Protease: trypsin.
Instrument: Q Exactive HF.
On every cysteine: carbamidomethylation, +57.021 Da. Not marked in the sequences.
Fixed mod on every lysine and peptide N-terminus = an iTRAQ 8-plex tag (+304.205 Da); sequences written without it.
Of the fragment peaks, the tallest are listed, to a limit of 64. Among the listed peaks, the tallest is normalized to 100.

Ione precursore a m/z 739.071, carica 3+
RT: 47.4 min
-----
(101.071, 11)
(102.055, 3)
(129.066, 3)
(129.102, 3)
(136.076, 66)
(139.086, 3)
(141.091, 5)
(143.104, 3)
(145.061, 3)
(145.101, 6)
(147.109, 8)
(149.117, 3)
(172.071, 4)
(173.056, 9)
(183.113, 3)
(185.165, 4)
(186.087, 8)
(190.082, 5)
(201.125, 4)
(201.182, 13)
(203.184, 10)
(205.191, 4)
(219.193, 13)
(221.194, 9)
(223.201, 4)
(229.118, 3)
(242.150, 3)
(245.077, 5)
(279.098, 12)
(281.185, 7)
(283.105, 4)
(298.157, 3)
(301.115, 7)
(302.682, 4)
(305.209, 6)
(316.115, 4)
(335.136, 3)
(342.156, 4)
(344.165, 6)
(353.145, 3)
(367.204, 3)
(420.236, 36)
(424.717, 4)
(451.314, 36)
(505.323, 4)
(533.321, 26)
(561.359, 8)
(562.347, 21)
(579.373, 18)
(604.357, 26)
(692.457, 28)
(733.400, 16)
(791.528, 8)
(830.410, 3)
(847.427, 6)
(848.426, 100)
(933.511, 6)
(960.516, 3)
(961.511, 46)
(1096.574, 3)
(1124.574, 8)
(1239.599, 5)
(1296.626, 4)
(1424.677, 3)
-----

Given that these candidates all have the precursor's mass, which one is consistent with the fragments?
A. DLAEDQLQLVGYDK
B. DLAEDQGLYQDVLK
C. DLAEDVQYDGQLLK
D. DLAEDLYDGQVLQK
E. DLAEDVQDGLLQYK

It is D, DLAEDLYDGQVLQK. Matching b and y ions: 6 for A, 6 for B, 6 for C, 14 for D and 6 for E.

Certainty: very strong, 99%
What each peak is: 101.071 [imm Q], 102.055 [imm E], 136.076 [imm Y], 145.061 [int DG-CO], 173.056 [int DG], 186.087 [int GQ], 229.118 [int DL], 242.150 [int LQ], 245.077 [int ED], 279.098 [int YD], 301.115 [int DGQ], 305.209 [whole tag], 420.236 [b1], 451.314 [y1], 505.323 [a2], 533.321 [b2], 561.359 [y2-H2O], 562.347 [y2-NH3], 579.373 [y2], 604.357 [b3], 692.457 [y3], 733.400 [b4], 791.528 [y4], 830.410 [b5-H2O], 848.426 [b5], 933.511 [a6], 961.511 [b6], 1096.574 [a7], 1124.574 [b7], 1239.599 [b8], 1296.626 [b9], 1424.677 [b10]